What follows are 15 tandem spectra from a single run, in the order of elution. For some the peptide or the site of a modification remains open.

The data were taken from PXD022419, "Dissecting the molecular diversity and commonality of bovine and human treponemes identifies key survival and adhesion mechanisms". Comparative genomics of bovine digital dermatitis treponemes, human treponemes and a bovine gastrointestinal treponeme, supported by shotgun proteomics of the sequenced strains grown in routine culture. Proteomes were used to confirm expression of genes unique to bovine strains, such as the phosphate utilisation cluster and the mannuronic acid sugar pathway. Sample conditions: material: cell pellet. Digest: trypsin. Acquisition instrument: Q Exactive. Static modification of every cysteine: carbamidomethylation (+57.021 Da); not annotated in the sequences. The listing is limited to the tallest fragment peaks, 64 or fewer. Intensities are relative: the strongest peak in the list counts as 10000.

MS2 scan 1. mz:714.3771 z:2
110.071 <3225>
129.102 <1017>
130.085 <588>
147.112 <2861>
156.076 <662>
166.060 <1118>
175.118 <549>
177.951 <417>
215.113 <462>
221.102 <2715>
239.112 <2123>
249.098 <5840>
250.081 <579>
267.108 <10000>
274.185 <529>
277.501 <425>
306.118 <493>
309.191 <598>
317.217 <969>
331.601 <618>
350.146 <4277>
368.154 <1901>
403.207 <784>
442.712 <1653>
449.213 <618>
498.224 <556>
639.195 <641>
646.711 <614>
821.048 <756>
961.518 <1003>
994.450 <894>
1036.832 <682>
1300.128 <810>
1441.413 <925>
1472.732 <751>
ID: EHTVTAGTNTVAVK, probable, 90%
Mods: none
Chemical formula: C60H102N18O22
Calculated monoisotopic mass: 1426.7416 Da
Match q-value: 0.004
Observed mass: 1426.740 Da
Residues the ladder does not order: E1-H2, T5-V11, A12-V13
Assigned peaks:
110.071: H immonium
129.102: y1-H2O
130.085: y1-NH3
147.112: y1
239.112: a2
249.098: b2-H2O
267.108: b2
317.217: y3
350.146: b3-H2O
368.154: b3
449.213: b4-H2O
498.224: b10-NH3 2+
961.518: y10
994.450: b10-H2O

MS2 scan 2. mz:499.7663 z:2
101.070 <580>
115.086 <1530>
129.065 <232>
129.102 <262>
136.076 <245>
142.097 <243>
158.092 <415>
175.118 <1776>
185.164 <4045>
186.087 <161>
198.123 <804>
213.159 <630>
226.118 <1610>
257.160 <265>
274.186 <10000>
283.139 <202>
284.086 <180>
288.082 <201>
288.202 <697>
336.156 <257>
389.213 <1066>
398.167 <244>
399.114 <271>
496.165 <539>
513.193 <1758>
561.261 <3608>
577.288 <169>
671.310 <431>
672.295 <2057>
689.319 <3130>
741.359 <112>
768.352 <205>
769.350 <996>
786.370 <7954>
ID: IVPQGDDVR, secure, 99%
Mods: none
Chemical formula: C42H71N13O15
Calculated monoisotopic mass: 997.5193 Da
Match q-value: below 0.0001
Observed mass: 997.518 Da
Residues the ladder does not order: I1-V2, G5-D6
Assigned peaks:
101.070: Q immonium
158.092: y1-NH3
175.118: y1
185.164: a2
186.087: internal QG
198.123: internal PQ-CO
213.159: b2
226.118: internal PQ
257.160: y2-NH3
274.186: y2
283.139: internal PQG
288.082: internal GDD
336.156: y6-H2O 2+
389.213: y3
398.167: internal PQGD
513.193: internal PQGDD
561.261: y5
671.310: y6-H2O
672.295: y6-NH3
689.319: y6
769.350: y7-NH3
786.370: y7

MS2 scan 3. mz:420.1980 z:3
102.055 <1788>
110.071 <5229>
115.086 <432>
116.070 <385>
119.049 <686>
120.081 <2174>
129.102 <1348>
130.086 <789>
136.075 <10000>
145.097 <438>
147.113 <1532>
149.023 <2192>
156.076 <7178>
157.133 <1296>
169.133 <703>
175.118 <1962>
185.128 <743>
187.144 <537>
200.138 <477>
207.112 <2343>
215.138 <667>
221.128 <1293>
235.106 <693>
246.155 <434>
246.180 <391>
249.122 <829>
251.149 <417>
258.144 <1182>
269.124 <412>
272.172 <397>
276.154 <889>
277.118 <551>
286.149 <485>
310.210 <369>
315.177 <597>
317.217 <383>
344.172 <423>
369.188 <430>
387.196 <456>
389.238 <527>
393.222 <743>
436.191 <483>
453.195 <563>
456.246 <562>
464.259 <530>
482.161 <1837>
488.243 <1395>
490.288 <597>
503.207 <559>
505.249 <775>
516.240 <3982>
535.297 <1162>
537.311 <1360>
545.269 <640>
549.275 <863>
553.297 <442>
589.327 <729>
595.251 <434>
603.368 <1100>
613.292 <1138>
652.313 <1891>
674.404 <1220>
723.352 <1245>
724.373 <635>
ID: HNDDIEAAFAR, secure, 99%
Mods: none
Chemical formula: C53H79N17O19
Calculated monoisotopic mass: 1257.5738 Da
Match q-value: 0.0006
Observed mass: 1257.572 Da
Residues the ladder does not order: H1-D4
Assigned peaks:
102.055: E immonium
110.071: H immonium
120.081: F immonium
175.118: y1
246.155: y2
393.222: y3
464.259: y4
482.161: b4
535.297: y5
595.251: b5
Probably co-isolated: YALTIEK [z=2] - y1 147.113, b2 235.106, y2 276.154, y3 389.238, y4 490.288, y5 603.368, y6 674.404

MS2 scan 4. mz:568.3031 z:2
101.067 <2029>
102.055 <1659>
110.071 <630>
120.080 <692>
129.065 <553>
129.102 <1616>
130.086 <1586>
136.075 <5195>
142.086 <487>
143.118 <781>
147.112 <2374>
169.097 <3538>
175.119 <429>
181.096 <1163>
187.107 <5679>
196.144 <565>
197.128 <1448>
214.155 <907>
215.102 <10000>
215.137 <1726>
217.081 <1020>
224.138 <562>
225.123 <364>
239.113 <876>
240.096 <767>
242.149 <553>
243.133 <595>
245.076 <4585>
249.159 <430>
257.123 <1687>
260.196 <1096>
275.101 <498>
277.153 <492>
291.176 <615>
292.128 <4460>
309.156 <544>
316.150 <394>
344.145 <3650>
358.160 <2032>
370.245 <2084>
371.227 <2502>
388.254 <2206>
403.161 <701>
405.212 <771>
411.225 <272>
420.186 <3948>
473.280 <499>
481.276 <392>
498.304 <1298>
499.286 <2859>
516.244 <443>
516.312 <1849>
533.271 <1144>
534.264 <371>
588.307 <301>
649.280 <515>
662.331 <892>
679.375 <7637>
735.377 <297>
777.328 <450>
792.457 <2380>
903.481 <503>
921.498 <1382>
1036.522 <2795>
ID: VDEIYQQIK, secure, 99%
Mods: none
Chemical formula: C51H82N12O17
Calculated monoisotopic mass: 1134.5921 Da
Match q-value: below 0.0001
Observed mass: 1134.592 Da
Residues the ladder does not order: none
Assigned peaks:
102.055: E immonium
129.102: y1-H2O
130.086: y1-NH3
136.075: Y immonium
147.112: y1
187.107: a2
214.155: internal QI-CO
215.102: b2
215.137: internal EI-CO
217.081: internal DE-CO
225.123: internal EI-H2O
242.149: internal QI
243.133: internal EI
245.076: internal DE
249.159: internal IY-CO
257.123: internal QQ
260.196: y2
277.153: internal IY
292.128: internal YQ
316.150: a3
344.145: b3
358.160: internal DEI
370.245: y3-H2O
371.227: y3-NH3
388.254: y3
405.212: internal IYQ
420.186: internal YQQ
498.304: y4-H2O
499.286: y4-NH3
516.312: y4
533.271: internal IYQQ
679.375: y5
792.457: y6
903.481: y7-H2O
921.498: y7
1036.522: y8

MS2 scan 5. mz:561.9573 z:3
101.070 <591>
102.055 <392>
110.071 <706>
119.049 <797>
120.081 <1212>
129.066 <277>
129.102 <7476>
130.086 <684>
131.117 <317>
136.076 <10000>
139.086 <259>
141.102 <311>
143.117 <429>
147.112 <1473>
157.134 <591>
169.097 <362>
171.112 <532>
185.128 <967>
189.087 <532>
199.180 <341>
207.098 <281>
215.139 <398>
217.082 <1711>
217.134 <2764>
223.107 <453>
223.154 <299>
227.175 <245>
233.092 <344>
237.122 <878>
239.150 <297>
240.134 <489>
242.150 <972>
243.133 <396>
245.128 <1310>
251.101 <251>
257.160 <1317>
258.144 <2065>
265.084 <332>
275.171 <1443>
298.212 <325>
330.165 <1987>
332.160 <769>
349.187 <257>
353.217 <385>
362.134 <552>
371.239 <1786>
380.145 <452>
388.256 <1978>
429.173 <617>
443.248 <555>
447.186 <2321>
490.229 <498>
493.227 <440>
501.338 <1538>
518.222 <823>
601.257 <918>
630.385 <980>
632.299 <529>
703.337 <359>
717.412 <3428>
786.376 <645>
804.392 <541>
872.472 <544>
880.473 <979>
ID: GKPFSDATYSEILQK, secure, 99%
Mods: none
Chemical formula: C76H118N18O25
Calculated monoisotopic mass: 1682.8516 Da
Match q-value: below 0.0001
Observed mass: 1682.850 Da
Residues the ladder does not order: G1-D6
Assigned peaks:
101.070: Q immonium
102.055: E immonium
120.081: F immonium
129.102: y1-H2O
130.086: y1-NH3
136.076: Y immonium
147.112: y1
169.097: b2-NH3
189.087: internal SE-CO
199.180: internal IL-CO
215.139: internal EI-CO
217.082: internal SE
217.134: internal PF-CO
223.107: internal YS-CO
227.175: internal IL
233.092: internal YS-H2O
242.150: internal LQ
243.133: internal EI
245.128: internal PF
251.101: internal YS
257.160: y2-H2O
258.144: y2-NH3
275.171: y2
330.165: internal SEI
332.160: internal PFS
362.134: internal YSE-H2O
380.145: internal YSE
388.256: y3
443.248: internal SEIL
447.186: internal PFSD
493.227: internal YSEI
501.338: y4
518.222: internal PFSDA
630.385: y5
632.299: b6
703.337: b7
717.412: y6
786.376: b8-H2O
804.392: b8
880.473: y7

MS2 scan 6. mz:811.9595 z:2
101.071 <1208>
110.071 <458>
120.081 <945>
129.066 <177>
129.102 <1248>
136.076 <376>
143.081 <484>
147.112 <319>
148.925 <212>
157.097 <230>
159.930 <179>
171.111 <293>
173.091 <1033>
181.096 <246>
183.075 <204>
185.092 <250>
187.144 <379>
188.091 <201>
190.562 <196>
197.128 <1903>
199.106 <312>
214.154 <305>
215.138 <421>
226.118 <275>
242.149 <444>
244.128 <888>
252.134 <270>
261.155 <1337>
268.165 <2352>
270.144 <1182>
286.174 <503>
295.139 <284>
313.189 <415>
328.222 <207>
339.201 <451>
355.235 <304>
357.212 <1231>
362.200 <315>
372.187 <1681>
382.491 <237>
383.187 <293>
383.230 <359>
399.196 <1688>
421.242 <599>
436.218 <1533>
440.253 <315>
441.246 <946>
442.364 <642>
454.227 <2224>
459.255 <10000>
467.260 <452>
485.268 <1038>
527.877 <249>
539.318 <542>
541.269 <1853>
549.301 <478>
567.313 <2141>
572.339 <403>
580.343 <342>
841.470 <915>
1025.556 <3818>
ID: LTAAQIPSPTAIPTNK, secure, 99%
Mods: none
Chemical formula: C72H123N19O23
Calculated monoisotopic mass: 1621.9039 Da
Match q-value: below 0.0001
Observed mass: 1621.904 Da
Residues the ladder does not order: L1-T2, P7-S8, P9-A11
Assigned peaks:
101.071: Q immonium
129.102: y1-H2O
143.081: internal AA
147.112: y1
157.097: internal PS-CO
171.111: internal PT-CO
173.091: internal TA
181.096: internal PT-H2O
185.092: internal PS
187.144: a2
197.128: b2-H2O
199.106: internal PT
214.154: internal QI-CO
215.138: b2
242.149: internal QI
244.128: y2-NH3
252.134: internal PTA-H2O
261.155: y2
268.165: b3-H2O
270.144: internal PTA
286.174: b3
339.201: b4-H2O
357.212: b4
362.200: y3
372.187: internal TAAQ
383.187: internal PSPT
421.242: y8 2+
441.246: y4-H2O
454.227: internal PSPTA
459.255: y4
467.260: b5-H2O
485.268: b5
567.313: internal PSPTAI
572.339: y5
580.343: b6-H2O
841.470: y8
1025.556: y10

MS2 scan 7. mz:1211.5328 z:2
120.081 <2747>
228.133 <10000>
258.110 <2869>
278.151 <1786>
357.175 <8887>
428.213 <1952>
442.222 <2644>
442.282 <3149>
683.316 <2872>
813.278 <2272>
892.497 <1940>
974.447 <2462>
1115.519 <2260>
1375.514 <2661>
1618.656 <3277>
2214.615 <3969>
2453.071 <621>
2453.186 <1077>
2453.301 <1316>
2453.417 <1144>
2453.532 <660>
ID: VQEVAFMPMNADDGPHYGANMK, uncertain, 60%
Observed mass: 2421.051 Da
Assigned peaks:
120.081: F immonium
228.133: b2
278.151: y2
357.175: b3
428.213: internal QEVA
683.316: y6
974.447: y9

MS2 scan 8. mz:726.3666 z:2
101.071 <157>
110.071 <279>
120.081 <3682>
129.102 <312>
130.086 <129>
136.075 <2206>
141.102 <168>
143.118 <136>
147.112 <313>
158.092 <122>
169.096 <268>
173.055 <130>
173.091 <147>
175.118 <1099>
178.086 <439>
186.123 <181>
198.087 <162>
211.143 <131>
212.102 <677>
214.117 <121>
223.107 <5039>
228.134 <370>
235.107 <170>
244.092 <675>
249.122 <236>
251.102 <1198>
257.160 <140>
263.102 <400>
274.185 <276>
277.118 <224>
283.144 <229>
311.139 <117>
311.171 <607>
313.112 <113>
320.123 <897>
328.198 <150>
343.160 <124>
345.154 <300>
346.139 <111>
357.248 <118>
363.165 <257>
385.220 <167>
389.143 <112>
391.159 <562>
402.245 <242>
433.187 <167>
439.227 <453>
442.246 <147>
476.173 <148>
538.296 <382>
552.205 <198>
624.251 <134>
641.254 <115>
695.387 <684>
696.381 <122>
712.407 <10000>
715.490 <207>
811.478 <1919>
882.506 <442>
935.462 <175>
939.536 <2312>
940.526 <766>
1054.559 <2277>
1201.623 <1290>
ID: SYFDGAVPNVQVR, secure, 99%
Mods: none
Chemical formula: C65H98N18O20
Calculated monoisotopic mass: 1450.7205 Da
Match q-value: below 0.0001
Observed mass: 1450.719 Da
Residues the ladder does not order: S1-Y2, P8-V10
Assigned peaks:
101.071: Q immonium
120.081: F immonium
136.075: Y immonium
158.092: y1-NH3
173.055: internal DG
175.118: y1
186.123: internal NV-CO
212.102: internal PN
214.117: internal NV
223.107: a2
228.134: internal VQ
235.107: internal FD-CO
244.092: internal DGA
251.102: b2
257.160: y2-NH3
263.102: internal FD
274.185: y2
283.144: internal YF-CO
311.139: internal YF
311.171: internal VPN
320.123: internal FDG
343.160: internal DGAV
385.220: y3-NH3
391.159: internal FDGA
402.245: y3
439.227: internal PNVQ
538.296: internal PNVQV
552.205: b5-H2O
641.254: b6
695.387: y6-NH3
712.407: y6
811.478: y7
882.506: y8
939.536: y9
1054.559: y10
1201.623: y11

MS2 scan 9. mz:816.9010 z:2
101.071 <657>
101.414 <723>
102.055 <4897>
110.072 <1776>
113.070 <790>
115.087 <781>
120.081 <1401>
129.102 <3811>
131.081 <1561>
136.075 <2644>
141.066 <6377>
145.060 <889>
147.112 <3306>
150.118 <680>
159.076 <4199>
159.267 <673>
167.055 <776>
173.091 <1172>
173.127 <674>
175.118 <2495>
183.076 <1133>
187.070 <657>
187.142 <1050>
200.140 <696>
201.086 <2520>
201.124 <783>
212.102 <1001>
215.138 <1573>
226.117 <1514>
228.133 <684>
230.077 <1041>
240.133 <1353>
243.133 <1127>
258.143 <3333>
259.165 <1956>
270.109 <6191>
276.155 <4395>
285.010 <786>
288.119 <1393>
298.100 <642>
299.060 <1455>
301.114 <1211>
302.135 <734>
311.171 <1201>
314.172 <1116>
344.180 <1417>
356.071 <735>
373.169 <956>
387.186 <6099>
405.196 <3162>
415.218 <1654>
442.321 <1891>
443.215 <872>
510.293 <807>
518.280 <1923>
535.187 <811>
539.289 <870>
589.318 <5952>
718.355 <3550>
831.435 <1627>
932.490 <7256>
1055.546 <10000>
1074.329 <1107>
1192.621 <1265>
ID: GTEADNLTLEAIEEK, secure, 99%
Mods: none
Chemical formula: C68H113N17O29
Calculated monoisotopic mass: 1631.7890 Da
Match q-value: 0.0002
Observed mass: 1631.787 Da
Residues the ladder does not order: G1-T2, A4-L7
Assigned peaks:
102.055: E immonium
129.102: y1-H2O
131.081: a2
141.066: b2-H2O
147.112: y1
159.076: b2
173.091: internal EA-CO
183.076: internal EA-H2O
187.070: internal AD
187.142: internal LT-CO
200.140: internal NL-CO
201.086: internal EA
215.138: internal LT
228.133: internal NL
230.077: internal DN
243.133: internal LE
258.143: y2-H2O
270.109: b3-H2O
276.155: y2
288.119: b3
301.114: internal ADN
302.135: internal TEA
314.172: internal LEA
344.180: internal TLE
387.186: y3-H2O
405.196: y3
415.218: internal TLEA
443.215: internal EAIE
518.280: y4
589.318: y5
718.355: y6
831.435: y7
932.490: y8

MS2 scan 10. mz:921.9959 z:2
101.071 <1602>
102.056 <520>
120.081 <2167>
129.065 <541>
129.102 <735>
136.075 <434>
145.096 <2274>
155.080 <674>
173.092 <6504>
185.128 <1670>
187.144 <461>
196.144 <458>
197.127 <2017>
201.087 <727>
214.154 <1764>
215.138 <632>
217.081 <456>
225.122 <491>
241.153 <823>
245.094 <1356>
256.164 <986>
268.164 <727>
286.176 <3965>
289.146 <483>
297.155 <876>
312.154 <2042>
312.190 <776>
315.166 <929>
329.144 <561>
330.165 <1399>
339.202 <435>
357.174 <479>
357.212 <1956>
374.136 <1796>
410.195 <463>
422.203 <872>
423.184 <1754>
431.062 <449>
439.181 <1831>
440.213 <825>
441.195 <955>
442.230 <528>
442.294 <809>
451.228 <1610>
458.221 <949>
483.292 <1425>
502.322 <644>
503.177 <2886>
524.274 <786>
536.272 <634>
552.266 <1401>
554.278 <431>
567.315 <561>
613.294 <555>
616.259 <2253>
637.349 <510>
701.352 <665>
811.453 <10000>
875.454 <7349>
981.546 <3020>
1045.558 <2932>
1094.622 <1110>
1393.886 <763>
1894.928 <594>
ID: TALAAEQLGIPM[+15.9949]EELLK, probable, 90%
Mods: oxidation on M12
Chemical formula: C81H139N19O27S
Calculated monoisotopic mass: 1841.9809 Da
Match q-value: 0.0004
Observed mass: 1841.977 Da
Residues the ladder does not order: T1-A2, A5-L8, G9-I10, P11-E13, E14-K17
Assigned peaks:
101.071: Q immonium
102.056: E immonium
129.102: y1-H2O
145.096: a2
155.080: b2-H2O
173.092: b2
256.164: internal ALA
268.164: b3-H2O
286.176: b3
329.144: internal AEQ
339.202: b4-H2O
357.212: b4
374.136: internal PM[+15.9949]E
442.230: internal AEQL
502.322: y4
503.177: internal PM[+15.9949]EE
811.453: y7-CH4SO
875.454: y7
1045.558: y9

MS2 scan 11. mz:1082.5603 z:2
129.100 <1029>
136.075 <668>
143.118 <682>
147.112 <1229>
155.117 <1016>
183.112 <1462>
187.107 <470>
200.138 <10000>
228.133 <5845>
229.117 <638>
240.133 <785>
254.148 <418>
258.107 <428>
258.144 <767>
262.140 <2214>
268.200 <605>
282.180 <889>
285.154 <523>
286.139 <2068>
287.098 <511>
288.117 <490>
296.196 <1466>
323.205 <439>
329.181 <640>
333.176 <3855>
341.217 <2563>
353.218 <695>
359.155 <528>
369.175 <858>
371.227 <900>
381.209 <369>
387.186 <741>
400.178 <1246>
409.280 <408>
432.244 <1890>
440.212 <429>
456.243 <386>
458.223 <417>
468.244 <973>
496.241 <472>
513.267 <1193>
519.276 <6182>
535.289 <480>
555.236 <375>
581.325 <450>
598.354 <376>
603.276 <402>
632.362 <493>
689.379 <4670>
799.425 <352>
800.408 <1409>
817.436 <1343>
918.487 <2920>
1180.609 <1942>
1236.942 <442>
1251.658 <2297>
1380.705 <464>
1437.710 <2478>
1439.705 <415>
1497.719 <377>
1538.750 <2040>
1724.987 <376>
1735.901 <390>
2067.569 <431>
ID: NLLDGLTGEAVYTQGISVADK, secure, 99%
Mods: none
Chemical formula: C94H154N24O34
Calculated monoisotopic mass: 2163.1059 Da
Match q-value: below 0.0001
Observed mass: 2163.106 Da
Residues the ladder does not order: N1-L2, V11-Y12
Assigned peaks:
136.075: Y immonium
147.112: y1
187.107: internal SV
200.138: a2
228.133: b2
229.117: internal LD
240.133: internal GIS-H2O
258.107: internal GEA
258.144: internal GIS
262.140: y2
286.139: internal LDG
288.117: internal TGE
323.205: b3-H2O
329.181: internal GLTG
333.176: y3
341.217: b3
359.155: internal TGEA
371.227: internal ISVA
387.186: internal DGLT
432.244: y4
456.243: b4
496.241: b5-NH3
513.267: b5
519.276: y5
632.362: y6
689.379: y7
799.425: y8-H2O
800.408: y8-NH3
817.436: y8
918.487: y9
1180.609: y11
1251.658: y12
1380.705: y13
1437.710: y14
1538.750: y15

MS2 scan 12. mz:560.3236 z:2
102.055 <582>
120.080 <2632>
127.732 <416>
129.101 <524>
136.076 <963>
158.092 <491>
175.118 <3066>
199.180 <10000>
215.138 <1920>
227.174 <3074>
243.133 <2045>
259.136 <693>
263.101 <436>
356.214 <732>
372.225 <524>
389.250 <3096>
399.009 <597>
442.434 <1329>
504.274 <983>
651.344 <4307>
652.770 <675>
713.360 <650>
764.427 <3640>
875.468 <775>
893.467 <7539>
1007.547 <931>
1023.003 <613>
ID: LLEIFDLTR, secure, 99%
Mods: none
Chemical formula: C52H86N12O15
Calculated monoisotopic mass: 1118.6336 Da
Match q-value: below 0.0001
Observed mass: 1118.633 Da
Residues the ladder does not order: L7-T8
Assigned peaks:
102.055: E immonium
120.080: F immonium
158.092: y1-NH3
175.118: y1
199.180: a2
215.138: internal LT
227.174: b2
243.133: internal LE
259.136: y2-NH3
263.101: internal FD
356.214: b3
372.225: y3-NH3
389.250: y3
504.274: y4
651.344: y5
764.427: y6
875.468: y7-H2O
893.467: y7

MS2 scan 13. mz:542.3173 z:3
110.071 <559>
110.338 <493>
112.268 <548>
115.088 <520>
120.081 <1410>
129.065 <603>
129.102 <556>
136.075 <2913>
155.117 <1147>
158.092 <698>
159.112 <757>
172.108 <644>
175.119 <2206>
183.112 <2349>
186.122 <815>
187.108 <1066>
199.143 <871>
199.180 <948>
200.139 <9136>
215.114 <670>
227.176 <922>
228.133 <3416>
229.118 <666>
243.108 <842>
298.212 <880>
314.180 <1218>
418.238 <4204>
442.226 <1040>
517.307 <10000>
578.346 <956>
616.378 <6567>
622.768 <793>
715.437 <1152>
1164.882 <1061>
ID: NIVDLIGANVVVSVGR, probable, 90%
Mods: none
Chemical formula: C71H125N21O22
Calculated monoisotopic mass: 1623.9308 Da
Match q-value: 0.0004
Observed mass: 1623.930 Da
Residues the ladder does not order: N1-I2, V3-D4, L5-N9, S13-G15
Assigned peaks:
129.065: internal GA
158.092: y1-NH3
159.112: internal VS-CO
175.119: y1
187.108: internal VS
199.143: internal VV
199.180: internal LI-CO
200.139: a2
215.114: y2-NH3
227.176: internal LI
228.133: b2
229.118: internal DL
243.108: internal GAN
298.212: internal VVV
314.180: y3-NH3
418.238: y4
442.226: b4
517.307: y5
616.378: y6
715.437: y7

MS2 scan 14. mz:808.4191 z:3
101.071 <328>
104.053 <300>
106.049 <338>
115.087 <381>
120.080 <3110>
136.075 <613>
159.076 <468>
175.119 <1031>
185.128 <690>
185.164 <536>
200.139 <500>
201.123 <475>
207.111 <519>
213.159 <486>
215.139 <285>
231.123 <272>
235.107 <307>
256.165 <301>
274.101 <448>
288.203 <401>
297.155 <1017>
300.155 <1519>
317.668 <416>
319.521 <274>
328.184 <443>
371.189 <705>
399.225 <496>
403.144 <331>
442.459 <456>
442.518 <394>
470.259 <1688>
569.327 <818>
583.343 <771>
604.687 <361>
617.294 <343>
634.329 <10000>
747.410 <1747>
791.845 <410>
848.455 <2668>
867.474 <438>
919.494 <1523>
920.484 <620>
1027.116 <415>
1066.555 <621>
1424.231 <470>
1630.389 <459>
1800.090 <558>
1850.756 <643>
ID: VLDALAVVTGDESSFATLPAQYR, probable, 90%
Mods: none
Chemical formula: C108H171N27O36
Calculated monoisotopic mass: 2422.2380 Da
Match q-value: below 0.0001
Observed mass: 2422.235 Da
Residues the ladder does not order: V1-L2, L5-A6, V7-S14, P19-Y22
Assigned peaks:
101.071: Q immonium
120.080: F immonium
136.075: Y immonium
159.076: internal TG
175.119: y1
185.128: internal AL
185.164: a2
201.123: internal VT
207.111: internal SF-CO
213.159: b2
215.139: internal TL
235.107: internal SF
256.165: internal ALA
274.101: internal TGD
297.155: internal PAQ
300.155: internal LDA
317.668: y5 2+
328.184: b3
371.189: internal DALA
399.225: b4
403.144: internal TGDE
583.343: b6
617.294: y5-NH3
634.329: y5
747.410: y6
848.455: y7
919.494: y8
1066.555: y9

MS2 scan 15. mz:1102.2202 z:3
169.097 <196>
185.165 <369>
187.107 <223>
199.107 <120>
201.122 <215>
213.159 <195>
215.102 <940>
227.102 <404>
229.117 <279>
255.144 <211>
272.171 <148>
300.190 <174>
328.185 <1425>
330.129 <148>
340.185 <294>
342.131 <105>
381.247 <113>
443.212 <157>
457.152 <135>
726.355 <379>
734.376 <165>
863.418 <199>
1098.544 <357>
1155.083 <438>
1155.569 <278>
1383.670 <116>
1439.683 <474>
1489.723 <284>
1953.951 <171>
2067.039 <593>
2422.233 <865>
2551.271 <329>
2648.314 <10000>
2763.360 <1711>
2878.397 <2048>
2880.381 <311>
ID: VDLVDDPELIELVEEEIRETLESYGFPR, secure, 99%
Mods: none
Chemical formula: C147H230N34O52
Calculated monoisotopic mass: 3303.6398 Da
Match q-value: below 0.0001
Observed mass: 3303.639 Da
Residues the ladder does not order: V1-D2, V13-E14, I17-E22, S23-F26, P27-R28
Assigned peaks:
185.165: internal LV-CO
187.107: a2
199.107: internal PE-CO
201.122: internal DL-CO
213.159: internal LV
215.102: b2
227.102: internal PE
229.117: internal DL
255.144: y2-NH3
272.171: y2
300.190: a3
328.185: b3
330.129: internal VDD
340.185: internal PEL
342.131: internal DPE
443.212: internal DLVD
457.152: internal DDPE
726.355: y6
734.376: y12 2+
863.418: y14 2+
1098.544: y18 2+
1155.083: y19 2+
1439.683: y24 2+
1953.951: y16
2067.039: y17
2422.233: y20
2551.271: y21
2648.314: y22
2763.360: y23
2878.397: y24